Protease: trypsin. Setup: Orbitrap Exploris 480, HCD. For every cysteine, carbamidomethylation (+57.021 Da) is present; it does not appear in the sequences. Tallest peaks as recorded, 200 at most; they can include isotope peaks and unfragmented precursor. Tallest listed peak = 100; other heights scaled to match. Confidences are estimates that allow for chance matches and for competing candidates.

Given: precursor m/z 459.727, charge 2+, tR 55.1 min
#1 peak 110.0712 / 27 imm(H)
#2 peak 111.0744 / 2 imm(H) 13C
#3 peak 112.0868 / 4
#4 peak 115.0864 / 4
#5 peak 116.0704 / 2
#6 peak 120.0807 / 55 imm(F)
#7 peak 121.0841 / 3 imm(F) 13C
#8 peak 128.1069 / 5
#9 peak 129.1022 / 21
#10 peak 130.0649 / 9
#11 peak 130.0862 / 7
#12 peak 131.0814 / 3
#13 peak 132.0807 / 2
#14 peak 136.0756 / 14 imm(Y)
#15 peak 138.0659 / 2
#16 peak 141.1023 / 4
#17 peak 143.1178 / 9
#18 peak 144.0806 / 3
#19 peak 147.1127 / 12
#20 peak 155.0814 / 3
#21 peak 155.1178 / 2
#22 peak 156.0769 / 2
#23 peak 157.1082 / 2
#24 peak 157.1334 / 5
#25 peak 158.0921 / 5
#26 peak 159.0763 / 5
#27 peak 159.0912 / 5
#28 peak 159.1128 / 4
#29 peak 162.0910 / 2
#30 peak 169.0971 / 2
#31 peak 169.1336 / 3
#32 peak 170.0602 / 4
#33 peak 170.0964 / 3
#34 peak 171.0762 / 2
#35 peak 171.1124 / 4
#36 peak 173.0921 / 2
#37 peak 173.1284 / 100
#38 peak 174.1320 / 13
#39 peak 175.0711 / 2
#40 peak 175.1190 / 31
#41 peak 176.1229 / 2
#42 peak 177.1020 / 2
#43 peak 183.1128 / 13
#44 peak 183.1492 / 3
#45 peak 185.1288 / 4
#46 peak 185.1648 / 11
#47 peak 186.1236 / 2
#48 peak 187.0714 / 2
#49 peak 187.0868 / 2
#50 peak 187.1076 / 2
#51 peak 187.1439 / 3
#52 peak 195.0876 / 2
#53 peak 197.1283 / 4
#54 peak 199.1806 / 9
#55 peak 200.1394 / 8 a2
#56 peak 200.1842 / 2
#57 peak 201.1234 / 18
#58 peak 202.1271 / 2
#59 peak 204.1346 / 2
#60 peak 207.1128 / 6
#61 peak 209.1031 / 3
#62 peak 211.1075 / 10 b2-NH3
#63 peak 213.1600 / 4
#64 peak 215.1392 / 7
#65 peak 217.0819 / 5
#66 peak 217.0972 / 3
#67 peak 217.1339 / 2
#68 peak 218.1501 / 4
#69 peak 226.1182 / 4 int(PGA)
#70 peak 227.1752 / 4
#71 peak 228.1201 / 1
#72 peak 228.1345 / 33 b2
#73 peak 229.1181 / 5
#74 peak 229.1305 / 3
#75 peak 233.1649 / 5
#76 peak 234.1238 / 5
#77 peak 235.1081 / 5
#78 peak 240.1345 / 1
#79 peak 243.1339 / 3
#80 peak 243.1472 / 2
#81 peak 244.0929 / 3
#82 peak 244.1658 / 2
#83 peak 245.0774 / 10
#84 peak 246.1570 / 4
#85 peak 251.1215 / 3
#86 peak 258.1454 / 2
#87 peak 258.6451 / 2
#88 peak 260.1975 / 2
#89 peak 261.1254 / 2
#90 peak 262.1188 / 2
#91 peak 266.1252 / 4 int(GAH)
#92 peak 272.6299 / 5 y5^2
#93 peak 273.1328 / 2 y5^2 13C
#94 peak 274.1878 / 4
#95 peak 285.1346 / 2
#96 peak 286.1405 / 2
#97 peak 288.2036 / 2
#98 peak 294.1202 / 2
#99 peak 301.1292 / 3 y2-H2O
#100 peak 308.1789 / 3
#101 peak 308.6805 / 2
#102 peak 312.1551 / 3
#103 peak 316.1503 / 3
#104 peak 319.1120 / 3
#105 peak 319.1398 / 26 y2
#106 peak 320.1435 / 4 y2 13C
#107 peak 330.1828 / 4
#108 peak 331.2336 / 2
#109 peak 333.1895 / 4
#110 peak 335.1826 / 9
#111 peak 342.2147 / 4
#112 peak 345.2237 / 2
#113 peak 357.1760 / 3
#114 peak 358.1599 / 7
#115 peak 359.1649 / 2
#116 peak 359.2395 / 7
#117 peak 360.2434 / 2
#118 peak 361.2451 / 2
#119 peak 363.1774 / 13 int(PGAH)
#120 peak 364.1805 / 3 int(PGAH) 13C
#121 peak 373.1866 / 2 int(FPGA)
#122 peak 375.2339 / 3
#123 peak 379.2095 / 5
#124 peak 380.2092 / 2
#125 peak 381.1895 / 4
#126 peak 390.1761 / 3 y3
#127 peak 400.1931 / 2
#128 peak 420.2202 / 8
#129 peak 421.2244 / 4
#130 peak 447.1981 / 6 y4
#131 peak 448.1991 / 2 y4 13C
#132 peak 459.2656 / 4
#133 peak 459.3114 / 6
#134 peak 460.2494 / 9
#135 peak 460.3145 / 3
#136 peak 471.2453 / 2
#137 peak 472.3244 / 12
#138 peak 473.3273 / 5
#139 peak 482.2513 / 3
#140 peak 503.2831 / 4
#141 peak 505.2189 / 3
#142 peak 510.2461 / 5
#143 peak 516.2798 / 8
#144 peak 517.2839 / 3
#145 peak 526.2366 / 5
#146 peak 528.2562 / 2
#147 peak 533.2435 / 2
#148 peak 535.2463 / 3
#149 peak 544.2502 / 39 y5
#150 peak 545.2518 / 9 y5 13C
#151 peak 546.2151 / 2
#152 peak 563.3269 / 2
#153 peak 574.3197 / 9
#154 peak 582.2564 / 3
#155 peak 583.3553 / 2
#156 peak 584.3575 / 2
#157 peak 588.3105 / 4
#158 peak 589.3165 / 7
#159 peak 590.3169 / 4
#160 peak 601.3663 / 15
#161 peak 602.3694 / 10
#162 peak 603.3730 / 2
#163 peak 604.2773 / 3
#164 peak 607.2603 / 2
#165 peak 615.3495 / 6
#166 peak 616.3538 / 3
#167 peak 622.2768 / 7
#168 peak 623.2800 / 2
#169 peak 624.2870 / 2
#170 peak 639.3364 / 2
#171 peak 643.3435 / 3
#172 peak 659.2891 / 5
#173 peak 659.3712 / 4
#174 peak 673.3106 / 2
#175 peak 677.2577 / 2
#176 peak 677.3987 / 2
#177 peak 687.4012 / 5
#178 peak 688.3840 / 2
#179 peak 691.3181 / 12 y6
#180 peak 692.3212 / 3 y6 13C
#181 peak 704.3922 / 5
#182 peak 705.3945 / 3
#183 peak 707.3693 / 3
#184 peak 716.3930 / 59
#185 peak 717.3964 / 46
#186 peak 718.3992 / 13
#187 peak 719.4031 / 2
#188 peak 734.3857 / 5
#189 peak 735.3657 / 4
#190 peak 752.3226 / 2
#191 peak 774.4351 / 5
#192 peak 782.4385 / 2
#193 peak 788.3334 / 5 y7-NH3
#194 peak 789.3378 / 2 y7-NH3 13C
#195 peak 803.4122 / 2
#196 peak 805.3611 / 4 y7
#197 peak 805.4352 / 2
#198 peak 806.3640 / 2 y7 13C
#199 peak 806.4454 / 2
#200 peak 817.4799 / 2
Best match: INFPGAHY
Confidence in the match: confident
Mods: none
Theoretical neutral mass: 917.4396 Da
Explained intensity: 25%
Bonds covered: 6 of 7
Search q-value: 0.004
Neutral mass: 917.439 Da